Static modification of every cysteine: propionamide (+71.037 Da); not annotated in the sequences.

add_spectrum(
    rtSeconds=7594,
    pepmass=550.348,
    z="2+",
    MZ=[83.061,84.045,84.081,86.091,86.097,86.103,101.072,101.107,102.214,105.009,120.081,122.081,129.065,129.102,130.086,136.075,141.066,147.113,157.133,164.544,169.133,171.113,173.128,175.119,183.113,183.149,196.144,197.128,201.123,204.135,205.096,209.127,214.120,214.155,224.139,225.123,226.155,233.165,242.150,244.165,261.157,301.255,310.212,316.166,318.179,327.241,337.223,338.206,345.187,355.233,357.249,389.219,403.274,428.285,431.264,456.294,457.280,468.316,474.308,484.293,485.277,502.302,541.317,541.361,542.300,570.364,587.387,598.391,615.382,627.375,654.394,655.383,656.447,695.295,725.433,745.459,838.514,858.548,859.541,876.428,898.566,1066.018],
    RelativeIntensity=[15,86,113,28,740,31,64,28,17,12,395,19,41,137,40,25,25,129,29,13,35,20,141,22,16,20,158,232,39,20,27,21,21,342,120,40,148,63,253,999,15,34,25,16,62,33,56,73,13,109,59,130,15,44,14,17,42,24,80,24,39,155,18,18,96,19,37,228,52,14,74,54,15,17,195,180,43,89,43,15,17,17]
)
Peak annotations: 147.113 is y1 +K, 244.165 is y2 +P, 357.249 is y3 +I, 428.285 is y4 +A, 598.391 is y6 +GL, 745.459 is y7 +F, 858.548 is y8 +L, 242.150 is b2 +QL, 355.233 is b3 +L, 502.302 is b4 +F, 129.102 is y1-H2O, 130.086 is y1-NH3, 226.155 is y2-H2O, 224.139 is b2-H2O, 225.123 is b2-NH3, 337.223 is b3-H2O, 338.206 is b3-NH3, 484.293 is b4-H2O, 485.277 is b4-NH3, 541.317 is b5-H2O, 542.300 is b5-NH3, 654.394 is b6-H2O, 655.383 is b6-NH3, 725.433 is b7-H2O, 838.514 is b8-H2O, 101.072 is a1, 214.155 is a2, 327.241 is a3, 474.308 is a4, 171.113 is int(GL), 205.096 is int(FG), 233.165 is int(LF-CO), 261.157 is int(LF), 318.179 is int(LFG), 389.219 is int(FGLA), 431.264 is int(LLFG), 84.045 is immonium Q-NH3, 84.081 is immonium K-NH3, 86.097 is immonium L/I, 101.107 is immonium K, 120.081 is immonium F
Leading candidate: QLLFGLAIPK
Chance of being right: 99%
Modified residues: none
Chemical formula: C54H90N12O12
Calculated mass: 1098.6801 Da
Explained intensity: 80%
Protein match: W2 domain-containing protein (PANT1444_LOCUS10982, A0A7S0EN83)
Location: 71-80
Order not shown by the fragments: Q1-L2, G5-L6

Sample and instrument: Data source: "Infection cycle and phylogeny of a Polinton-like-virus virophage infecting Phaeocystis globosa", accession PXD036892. The sample: method: Q Exactive HF. The proteins underwent trypsin digestion. Peptide fragmentation: HCD.